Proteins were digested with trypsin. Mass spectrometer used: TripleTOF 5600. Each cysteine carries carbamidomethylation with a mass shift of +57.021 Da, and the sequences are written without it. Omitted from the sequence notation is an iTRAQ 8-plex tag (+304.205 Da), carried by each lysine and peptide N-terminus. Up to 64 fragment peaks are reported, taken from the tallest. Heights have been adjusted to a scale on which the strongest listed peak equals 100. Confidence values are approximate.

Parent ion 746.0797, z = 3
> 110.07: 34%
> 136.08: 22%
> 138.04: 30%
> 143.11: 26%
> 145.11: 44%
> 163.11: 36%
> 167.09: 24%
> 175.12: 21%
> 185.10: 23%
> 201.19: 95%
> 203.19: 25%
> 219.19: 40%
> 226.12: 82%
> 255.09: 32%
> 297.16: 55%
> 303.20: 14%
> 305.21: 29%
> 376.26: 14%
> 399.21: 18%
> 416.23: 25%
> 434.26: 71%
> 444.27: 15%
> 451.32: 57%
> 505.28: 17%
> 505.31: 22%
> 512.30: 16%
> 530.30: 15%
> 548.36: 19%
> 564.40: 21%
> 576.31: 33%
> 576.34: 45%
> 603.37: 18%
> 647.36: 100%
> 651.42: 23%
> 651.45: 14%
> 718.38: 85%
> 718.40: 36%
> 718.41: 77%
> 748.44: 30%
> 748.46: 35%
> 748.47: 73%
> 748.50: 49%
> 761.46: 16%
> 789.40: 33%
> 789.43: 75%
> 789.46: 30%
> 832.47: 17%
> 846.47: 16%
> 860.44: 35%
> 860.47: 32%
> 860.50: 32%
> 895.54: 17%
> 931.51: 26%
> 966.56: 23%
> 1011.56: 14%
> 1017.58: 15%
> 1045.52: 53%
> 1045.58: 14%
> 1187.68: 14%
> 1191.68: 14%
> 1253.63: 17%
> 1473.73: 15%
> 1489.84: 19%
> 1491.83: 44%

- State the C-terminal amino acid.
  It is lysine (K).

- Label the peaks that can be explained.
  - y1 +K, 451.32
- y2 +L, 564.40
- y3 +S, 651.45
- y4 +P, 748.47
- y5 +F, 895.54
- y8 +PQA, 1191.68
- b1 +E, 434.26
- b3 +AA, 576.34
- b4 +A, 647.36
- b5 +A, 718.40
- b6 +A, 789.43
- b7 +A, 860.47
- b8 +A, 931.51
- b11-NH3, 1253.63
- intact tag, 305.21

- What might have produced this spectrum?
  EAAAAAAANPQAFPSLK
Estimated probability: 0.99

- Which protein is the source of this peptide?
  Uncharacterized protein (Ahy_A03g010635, A0A445DN07), residues 24 to 40.